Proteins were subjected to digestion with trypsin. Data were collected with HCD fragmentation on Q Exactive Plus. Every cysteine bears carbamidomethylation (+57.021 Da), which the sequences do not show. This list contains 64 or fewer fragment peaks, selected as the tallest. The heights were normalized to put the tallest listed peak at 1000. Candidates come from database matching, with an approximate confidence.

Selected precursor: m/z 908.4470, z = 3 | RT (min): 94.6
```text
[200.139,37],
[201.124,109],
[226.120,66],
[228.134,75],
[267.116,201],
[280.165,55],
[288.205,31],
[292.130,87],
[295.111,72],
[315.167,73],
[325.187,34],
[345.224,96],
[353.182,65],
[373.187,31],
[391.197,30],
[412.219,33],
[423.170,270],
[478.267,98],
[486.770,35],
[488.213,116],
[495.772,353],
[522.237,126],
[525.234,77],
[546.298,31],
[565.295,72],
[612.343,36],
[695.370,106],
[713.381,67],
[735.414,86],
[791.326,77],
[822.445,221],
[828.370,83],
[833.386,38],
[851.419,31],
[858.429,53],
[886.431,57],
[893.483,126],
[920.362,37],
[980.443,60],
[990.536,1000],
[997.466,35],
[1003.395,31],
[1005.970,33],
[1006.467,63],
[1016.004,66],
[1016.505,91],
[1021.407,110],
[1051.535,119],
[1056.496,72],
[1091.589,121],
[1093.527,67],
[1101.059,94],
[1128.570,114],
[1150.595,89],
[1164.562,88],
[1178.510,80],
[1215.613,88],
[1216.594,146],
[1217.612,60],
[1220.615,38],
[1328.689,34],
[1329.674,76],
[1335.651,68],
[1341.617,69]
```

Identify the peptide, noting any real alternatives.
SLNPLSTPQFDSTDETPASYNLAVR
Confidence: 0.99
Alternatives: none found

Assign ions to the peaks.
200.139: LN-CO internal, 201.124: b2, 226.120: PQ internal, 228.134: LN internal, 315.167: b3, 325.187: LNP internal, 345.224: y3, 373.187: PQF internal, 391.197: YNL internal, 412.219: b4, 486.770: y9-H2O^2, 488.213: PQFD internal, 495.772: y9^2, 546.298: y10^2, 695.370: b7-H2O, 713.381: b7, 735.414: y6, 822.445: y7, 893.483: y8, 990.536: y9, 997.466: y18-NH3^2, 1005.970: y18^2, 1006.467: y18^2 M+1, 1056.496: y19^2, 1091.589: y10, 1220.615: y11, 1335.651: y12